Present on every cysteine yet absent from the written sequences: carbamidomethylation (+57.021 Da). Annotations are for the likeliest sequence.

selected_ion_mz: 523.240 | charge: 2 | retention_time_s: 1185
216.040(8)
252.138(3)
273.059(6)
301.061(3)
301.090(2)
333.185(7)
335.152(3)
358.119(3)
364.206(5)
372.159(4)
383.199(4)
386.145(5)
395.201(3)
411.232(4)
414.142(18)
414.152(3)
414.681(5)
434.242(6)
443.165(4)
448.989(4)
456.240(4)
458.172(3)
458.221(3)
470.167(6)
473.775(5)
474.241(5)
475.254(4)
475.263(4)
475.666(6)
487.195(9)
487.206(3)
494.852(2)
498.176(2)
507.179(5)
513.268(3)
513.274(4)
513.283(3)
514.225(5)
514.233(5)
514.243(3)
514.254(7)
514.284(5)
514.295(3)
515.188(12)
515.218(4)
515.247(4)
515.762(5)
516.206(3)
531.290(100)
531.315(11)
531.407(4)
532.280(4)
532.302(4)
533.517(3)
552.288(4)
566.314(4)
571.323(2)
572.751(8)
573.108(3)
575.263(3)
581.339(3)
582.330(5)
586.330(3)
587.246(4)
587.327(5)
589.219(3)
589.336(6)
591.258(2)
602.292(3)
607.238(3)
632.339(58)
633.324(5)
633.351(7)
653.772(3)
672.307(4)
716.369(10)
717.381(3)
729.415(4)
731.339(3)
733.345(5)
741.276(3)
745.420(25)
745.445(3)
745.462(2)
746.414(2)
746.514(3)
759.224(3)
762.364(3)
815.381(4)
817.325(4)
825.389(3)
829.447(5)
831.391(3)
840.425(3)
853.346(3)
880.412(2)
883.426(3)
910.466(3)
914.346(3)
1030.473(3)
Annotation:
  333.185 y3 +SAR
  434.242 y4 +T
  531.290 y5 +P
  632.339 y6 +T
  745.420 y7 +L
  301.061 b2 +GY(ph)
  414.142 b3 +L
  515.188 b4 +T
  513.274 y5-18
  514.254 y5-17
  364.206 y7-18^2+
  853.346 b8-18
  273.059 a2
  386.145 a3
  487.195 a4
  514.233 p-18^2+
  458.172 internal Y(ph)LT
Leading candidate: GY(ph)LTPTSAR
Certainty: 0.99
Mods: phosphorylation on Y2
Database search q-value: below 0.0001
Precursor neutral mass: 1044.465 Da
Stretches of unproven order: G1-Y2, S7-R9

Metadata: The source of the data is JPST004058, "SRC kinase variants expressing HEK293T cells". Organism: Homo sapiens. Sample conditions: strain: HEK293T; material: cell lysate; extract: TiO2 phosphopeptide enrichment. The digestion used trypsin.